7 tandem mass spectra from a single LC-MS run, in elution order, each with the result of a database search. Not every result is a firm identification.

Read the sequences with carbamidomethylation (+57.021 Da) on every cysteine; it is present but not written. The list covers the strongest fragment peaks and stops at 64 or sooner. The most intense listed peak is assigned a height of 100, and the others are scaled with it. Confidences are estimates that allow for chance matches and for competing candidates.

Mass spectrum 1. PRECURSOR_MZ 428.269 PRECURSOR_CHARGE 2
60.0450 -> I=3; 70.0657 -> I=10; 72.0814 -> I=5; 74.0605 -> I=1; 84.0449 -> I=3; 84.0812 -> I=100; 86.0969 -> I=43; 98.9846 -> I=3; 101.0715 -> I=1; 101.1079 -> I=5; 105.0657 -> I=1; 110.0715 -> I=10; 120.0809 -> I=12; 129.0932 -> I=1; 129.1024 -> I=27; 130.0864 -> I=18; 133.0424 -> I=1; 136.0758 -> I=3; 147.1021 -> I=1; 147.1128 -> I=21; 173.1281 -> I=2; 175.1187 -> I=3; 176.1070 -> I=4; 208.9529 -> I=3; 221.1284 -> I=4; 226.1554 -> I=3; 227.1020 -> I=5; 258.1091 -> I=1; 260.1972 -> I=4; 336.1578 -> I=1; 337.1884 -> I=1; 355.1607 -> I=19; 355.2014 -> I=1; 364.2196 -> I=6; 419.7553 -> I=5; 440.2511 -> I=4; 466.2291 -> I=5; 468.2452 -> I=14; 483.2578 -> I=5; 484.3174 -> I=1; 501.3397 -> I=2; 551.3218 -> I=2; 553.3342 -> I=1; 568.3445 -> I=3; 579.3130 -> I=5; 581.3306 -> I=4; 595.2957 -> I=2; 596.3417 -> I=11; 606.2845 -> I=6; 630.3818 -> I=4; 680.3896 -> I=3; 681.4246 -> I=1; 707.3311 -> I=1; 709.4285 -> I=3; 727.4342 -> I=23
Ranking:
- KPEQIIK	99%
Precursor neutral mass: 854.523 Da
Assigned peaks:
  147.1128 y1 +K
  260.1972 y2 +I
  501.3397 y4 +QI
  630.3818 y5 +E
  727.4342 y6 +P
  364.2196 y6^2
  226.1554 b2 +KP
  355.2014 b3 +E
  483.2578 b4 +Q
  596.3417 b5 +I
  709.4285 b6 +I
  129.1024 y1-H2O
  130.0864 y1-NH3
  484.3174 y4-NH3
  337.1884 b3-H2O
  466.2291 b4-NH3
  579.3130 b5-NH3
  101.1079 a1
  568.3445 a5
  419.7553 parent-NH3^2
  227.1020 int PE
  258.1091 int EQ
  355.1607 int PEQ
  468.2452 int PEQI
  581.3306 int PEQII
  70.0657 imm. P
  84.0449 imm. E-H2O
  84.0812 imm. K-NH3
  86.0969 imm. L/I
  101.0715 imm. Q

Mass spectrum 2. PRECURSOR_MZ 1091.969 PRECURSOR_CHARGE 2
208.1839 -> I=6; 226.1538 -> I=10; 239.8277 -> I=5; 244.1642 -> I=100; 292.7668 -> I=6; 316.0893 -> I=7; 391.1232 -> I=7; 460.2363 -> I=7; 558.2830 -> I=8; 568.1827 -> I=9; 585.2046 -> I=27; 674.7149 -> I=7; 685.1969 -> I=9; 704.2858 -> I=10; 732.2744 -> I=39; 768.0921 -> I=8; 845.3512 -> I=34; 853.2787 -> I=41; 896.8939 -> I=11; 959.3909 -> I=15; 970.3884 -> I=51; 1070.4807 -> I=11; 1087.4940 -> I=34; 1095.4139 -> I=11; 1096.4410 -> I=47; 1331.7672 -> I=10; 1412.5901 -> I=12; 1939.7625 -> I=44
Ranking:
- CTEHGFINKPACMDYDPK	90%
Precursor neutral mass: 2181.923 Da
Assigned peaks:
  244.1642 y2 +PK
  1096.4410 y9
  896.8939 y15^2
  391.1232 b3 +CTE
  585.2046 b5 +HG
  732.2744 b6 +F
  845.3512 b7 +I
  959.3909 b8 +N
  1087.4940 b9 +K
  1939.7625 b16
  970.3884 b16^2
  226.1538 y2-H2O
  1070.4807 b9-NH3

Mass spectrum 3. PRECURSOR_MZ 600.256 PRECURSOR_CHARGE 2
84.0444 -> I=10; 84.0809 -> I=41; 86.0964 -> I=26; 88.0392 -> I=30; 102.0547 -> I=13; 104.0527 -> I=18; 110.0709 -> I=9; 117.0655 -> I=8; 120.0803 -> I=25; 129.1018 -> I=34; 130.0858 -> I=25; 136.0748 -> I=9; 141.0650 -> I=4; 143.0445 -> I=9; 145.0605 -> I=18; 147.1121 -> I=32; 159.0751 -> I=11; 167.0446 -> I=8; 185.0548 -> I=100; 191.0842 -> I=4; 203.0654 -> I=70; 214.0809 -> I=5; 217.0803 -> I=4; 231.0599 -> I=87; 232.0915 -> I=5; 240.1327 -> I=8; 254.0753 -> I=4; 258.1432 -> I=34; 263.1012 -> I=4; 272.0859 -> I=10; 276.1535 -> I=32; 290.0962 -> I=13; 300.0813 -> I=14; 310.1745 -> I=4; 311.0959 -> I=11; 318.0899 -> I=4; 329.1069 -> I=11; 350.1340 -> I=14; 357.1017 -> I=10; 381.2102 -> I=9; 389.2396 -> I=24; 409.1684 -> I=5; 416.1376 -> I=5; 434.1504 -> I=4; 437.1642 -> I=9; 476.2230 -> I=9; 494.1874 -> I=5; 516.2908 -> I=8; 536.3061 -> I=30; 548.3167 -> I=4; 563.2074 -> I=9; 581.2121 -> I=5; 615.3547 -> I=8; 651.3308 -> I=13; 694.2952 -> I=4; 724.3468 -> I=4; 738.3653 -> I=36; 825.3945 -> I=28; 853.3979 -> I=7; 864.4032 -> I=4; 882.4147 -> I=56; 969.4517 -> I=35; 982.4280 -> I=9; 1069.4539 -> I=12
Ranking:
- DDSGSSDFIEK	99%
Precursor neutral mass: 1198.497 Da
Assigned peaks:
  147.1121 y1 +K
  276.1535 y2 +E
  389.2396 y3 +I
  536.3061 y4 +F
  651.3308 y5 +D
  738.3653 y6 +S
  825.3945 y7 +S
  882.4147 y8 +G
  969.4517 y9 +S
  231.0599 b2 +DD
  318.0899 b3 +S
  129.1018 y1-H2O
  130.0858 y1-NH3
  258.1432 y2-H2O
  864.4032 y8-H2O
  476.2230 y9-H2O^2
  300.0813 b3-H2O
  357.1017 b4-H2O
  88.0392 a1
  203.0654 a2
  290.0962 a3
  117.0655 int SG-CO
  145.0605 int SG
  214.0809 int SGS-H2O
  232.0915 int SGS
  263.1012 int DF
  350.1340 int SDF
  437.1642 int SSDF
  84.0444 imm. E-H2O
  84.0809 imm. K-NH3
  86.0964 imm. L/I
  102.0547 imm. E
  120.0803 imm. F

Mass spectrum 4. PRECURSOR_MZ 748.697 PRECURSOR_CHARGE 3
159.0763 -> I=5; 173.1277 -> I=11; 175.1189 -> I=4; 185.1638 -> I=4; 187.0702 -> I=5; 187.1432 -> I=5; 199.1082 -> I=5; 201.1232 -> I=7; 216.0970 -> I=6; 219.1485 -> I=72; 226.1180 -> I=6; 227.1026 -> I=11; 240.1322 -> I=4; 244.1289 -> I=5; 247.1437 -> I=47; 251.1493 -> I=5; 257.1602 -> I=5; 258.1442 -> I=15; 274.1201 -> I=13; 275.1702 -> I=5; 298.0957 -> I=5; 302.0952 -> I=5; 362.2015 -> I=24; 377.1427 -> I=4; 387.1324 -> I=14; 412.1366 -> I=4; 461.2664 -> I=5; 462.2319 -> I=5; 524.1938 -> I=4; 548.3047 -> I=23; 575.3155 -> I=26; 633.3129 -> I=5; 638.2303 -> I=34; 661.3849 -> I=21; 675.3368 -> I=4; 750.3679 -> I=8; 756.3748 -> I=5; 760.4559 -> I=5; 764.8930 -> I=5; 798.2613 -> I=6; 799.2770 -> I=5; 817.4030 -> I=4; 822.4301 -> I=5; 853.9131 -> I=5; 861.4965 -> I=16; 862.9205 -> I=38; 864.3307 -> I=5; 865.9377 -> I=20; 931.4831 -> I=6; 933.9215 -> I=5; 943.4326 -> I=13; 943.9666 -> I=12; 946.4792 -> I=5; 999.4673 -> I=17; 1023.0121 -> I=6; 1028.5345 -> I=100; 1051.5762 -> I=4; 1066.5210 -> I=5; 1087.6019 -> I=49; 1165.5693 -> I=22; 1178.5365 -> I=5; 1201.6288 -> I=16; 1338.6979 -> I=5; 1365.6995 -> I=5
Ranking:
- FVLCPECHNPETVLSVSQK	99%
Precursor neutral mass: 2243.069 Da
Assigned peaks:
  275.1702 y2 +QK
  362.2015 y3 +S
  461.2664 y4 +V
  548.3047 y5 +S
  661.3849 y6 +L
  760.4559 y7 +V
  861.4965 y8 +T
  1087.6019 y10 +PE
  1201.6288 y11 +N
  1338.6979 y12 +H
  862.9205 y15^2 +PEC
  999.4673 y17^2 +LC
  247.1437 b2 +FV
  257.1602 y2-H2O
  258.1442 y2-NH3
  853.9131 y15-H2O^2
  933.9215 y16-H2O^2
  219.1485 a2
  199.1082 int PE-CO
  216.0970 int SQ
  227.1026 int PE
  274.1201 int LC
  298.0957 int CH
  387.1324 int CPE
  412.1366 int CHN
  524.1938 int PECH
  638.2303 int PECHN
Probable co-eluting peptide: LSGTGVTTYSLHPGAIDTELGR, 3+, precursor 749.05. Ions: y1 175.1189, b2 201.1232, y5 575.3155, y9 931.4831, y10 1028.5345, y13 1365.6995

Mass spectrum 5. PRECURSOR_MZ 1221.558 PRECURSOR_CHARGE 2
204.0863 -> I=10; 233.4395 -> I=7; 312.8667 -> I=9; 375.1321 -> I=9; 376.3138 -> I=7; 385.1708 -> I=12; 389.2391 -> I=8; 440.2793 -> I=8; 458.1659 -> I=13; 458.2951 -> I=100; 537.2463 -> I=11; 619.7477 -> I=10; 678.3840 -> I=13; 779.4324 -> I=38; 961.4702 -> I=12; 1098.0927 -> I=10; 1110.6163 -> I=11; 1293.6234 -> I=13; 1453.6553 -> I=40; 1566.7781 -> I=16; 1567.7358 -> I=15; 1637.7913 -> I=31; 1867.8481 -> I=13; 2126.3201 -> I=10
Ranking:
- VDCTVETALCADNDVTGYPTIK	90%
Precursor neutral mass: 2441.101 Da
Assigned peaks:
  458.2951 y4
  678.3840 y6 +GY
  779.4324 y7 +T
  1293.6234 y12
  1453.6553 y13 +C
  1566.7781 y14 +L
  1637.7913 y15 +A
  1867.8481 y17 +ET
  375.1321 b3 +VDC
  440.2793 y4-H2O
  458.1659 b4-H2O

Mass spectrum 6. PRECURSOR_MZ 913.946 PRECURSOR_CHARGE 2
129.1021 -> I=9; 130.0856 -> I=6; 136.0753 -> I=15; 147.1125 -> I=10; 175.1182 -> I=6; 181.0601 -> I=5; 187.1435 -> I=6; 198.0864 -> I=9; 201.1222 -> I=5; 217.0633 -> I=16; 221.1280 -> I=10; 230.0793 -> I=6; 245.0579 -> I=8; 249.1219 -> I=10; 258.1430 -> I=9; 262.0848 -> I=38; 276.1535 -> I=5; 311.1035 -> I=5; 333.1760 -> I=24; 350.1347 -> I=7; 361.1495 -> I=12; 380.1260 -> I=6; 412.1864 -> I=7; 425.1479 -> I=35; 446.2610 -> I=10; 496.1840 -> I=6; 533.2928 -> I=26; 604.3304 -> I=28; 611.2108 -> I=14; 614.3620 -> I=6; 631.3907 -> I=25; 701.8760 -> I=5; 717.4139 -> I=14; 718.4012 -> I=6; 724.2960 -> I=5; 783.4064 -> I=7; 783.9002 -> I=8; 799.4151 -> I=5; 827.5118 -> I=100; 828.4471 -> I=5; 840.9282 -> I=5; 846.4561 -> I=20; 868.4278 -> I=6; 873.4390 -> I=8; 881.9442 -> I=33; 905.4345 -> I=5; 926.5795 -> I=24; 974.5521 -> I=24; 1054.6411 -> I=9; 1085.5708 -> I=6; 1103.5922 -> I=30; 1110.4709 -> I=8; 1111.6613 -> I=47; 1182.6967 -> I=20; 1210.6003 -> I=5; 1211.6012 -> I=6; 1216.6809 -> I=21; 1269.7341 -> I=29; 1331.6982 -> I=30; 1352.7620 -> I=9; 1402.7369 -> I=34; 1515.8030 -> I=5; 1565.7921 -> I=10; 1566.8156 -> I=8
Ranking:
- M(+15.99)NYADIEKEIASLGEK	99%
Precursor neutral mass: 1825.877 Da
Assigned peaks:
  147.1125 y1 +K
  276.1535 y2 +E
  333.1760 y3 +G
  446.2610 y4 +L
  533.2928 y5 +S
  604.3304 y6 +A
  717.4139 y7 +I
  846.4561 y8 +E
  974.5521 y9 +K
  1103.5922 y10 +E
  1216.6809 y11 +I
  1331.6982 y12 +D
  1402.7369 y13 +A
  701.8760 y13^2
  1565.7921 y14 +Y
  783.4064 y14^2
  262.0848 b2 +M(+15.99)N
  425.1479 b3 +Y
  496.1840 b4 +A
  611.2108 b5 +D
  724.2960 b6 +I
  1110.4709 b9 +EKE
  129.1021 y1-H2O
  130.0856 y1-NH3
  258.1430 y2-H2O
  828.4471 y8-H2O
  1085.5708 y10-H2O
  198.0864 b2-CH4SO
  245.0579 b2-NH3
  361.1495 b3-CH4SO
  881.9442 parent-CH4SO^2
  905.4345 parent-NH3^2
  201.1222 int SL
  350.1347 int YAD
  136.0753 imm. Y

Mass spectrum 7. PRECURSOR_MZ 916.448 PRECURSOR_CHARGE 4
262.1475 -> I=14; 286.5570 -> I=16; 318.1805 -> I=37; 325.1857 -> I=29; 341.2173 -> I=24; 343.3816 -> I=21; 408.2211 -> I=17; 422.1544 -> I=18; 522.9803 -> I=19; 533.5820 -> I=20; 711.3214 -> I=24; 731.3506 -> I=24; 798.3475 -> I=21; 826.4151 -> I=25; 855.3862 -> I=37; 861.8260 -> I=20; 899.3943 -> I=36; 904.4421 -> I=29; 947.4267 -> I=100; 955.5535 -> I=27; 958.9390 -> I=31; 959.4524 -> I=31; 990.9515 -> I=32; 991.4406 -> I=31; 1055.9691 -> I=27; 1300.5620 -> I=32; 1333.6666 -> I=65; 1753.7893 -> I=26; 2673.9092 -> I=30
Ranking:
- LGFLPVQTVLEGDALESPSPSPQHSISSQDM(+15.99)HSR	60%
Precursor neutral mass: 3661.763 Da
Assigned peaks:
  262.1475 y2 +SR
  1300.5620 y11
  855.3862 y15^2
  947.4267 y17^2 +PS
  990.9515 y18^2 +S
  318.1805 b3 +LGF
  955.5535 b9
  899.3943 y8-CH4SO
  798.3475 y14-NH3^2
  958.9390 y18-CH4SO^2
  325.1857 int PVQ

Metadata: Sample from Mytilus edulis. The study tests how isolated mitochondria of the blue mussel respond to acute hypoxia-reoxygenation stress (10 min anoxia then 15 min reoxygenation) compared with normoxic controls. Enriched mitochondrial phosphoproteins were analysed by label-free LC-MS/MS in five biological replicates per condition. The sample: material: digestive gland mitochondria; extract: phosphoprotein enrichment; treatment: hypoxia-reoxygenation (10 min anoxia, 15 min reoxygenation). Enzymatic digestion was performed using trypsin. The instrument in this experiment was Q Exactive.